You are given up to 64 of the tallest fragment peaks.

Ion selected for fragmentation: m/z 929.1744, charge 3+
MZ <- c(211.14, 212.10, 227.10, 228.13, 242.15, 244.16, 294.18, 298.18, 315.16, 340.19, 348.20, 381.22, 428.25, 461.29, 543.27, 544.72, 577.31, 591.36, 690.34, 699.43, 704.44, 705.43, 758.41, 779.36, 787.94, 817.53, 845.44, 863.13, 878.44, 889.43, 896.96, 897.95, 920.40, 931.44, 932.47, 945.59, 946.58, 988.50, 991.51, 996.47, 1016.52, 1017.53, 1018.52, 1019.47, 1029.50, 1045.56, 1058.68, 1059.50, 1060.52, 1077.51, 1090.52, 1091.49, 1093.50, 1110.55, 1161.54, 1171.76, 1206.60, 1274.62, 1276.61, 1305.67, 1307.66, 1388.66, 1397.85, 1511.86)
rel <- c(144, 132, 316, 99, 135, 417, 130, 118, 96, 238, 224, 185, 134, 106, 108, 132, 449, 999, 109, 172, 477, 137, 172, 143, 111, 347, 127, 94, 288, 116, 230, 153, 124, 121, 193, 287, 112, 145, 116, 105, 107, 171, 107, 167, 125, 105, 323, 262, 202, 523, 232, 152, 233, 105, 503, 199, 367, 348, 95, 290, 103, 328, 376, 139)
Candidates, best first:
1. GKEIDFDDVAAINPELLQLLPLHPK | 99%
Theoretical neutral mass: 2784.5062 Da
Precursor mass error: -1.7 ppm
Explained intensity: 54%
Cleavages seen: 18 of 24
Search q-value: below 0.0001
Source protein: Kinesin-like protein KIF2C (KIF2C, Q99661)
Protein positions: 53-77
Species: Homo sapiens
Observed mass: 2784.501 Da
Order taken from the database: G1-E3, P14-E15, P21-L22, P24-K25
Fragment matches: 244.16 (y2); 381.22 (y3); 591.36 (y5); 704.44 (y6); 817.53 (y7); 945.59 (y8); 1058.68 (y9); 1171.76 (y10); 1397.85 (y12); 699.43 (y12++); 315.16 (b3); 428.25 (b4); 543.27 (b5); 690.34 (b6); 920.40 (b8); 1019.47 (b9); 1090.52 (b10); 1161.54 (b11); 1274.62 (b12); 1388.66 (b13); 211.14 (internal LP); 212.10 (internal NP); 227.10 (internal PE); 228.13 (internal IN); 242.15 (internal LQ); 340.19 (internal PEL); 348.20 (internal PLH); 461.29 (internal LPLH)
Probable co-eluting peptide: KIGYNPDTVAFVPISGWNGDNM(+15.99)LEPSANMPWFK (4+, m/z 928.69): 294.18 (y2); 577.31 (y4); 988.50 (b9); 1077.51 (y9); 1305.67 (b12)

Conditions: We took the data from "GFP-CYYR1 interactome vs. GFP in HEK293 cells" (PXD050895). This one is from Homo sapiens. Sample details: strain: HEK293; material: cell lysate; extract: GFP-Trap affinity pull-down. Protease used: trypsin. MS2 spectra: HCD, acquired on Q Exactive HF-X.